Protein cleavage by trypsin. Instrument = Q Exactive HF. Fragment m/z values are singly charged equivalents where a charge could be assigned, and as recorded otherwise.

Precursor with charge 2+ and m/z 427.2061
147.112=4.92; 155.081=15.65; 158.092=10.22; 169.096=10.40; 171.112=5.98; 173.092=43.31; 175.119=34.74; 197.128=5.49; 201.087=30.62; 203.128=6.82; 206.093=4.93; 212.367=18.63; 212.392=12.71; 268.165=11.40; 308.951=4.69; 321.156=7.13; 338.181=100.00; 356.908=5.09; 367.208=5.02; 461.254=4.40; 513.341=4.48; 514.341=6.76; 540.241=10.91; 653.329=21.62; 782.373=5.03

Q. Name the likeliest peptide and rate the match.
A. AELSDYR 99%

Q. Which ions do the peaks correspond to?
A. 175.119 (y1), 338.181 (y2), 540.241 (y4), 653.329 (y5), 782.373 (y6), 201.087 (b2), 158.092 (y1-17), 321.156 (y2-17), 173.092 (a2)

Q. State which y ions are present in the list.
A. y1, y2, y4, y5 and y6.

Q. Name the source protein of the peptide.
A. RNA-binding protein 14 (RBM14, Q96PK6), residues 609 to 615.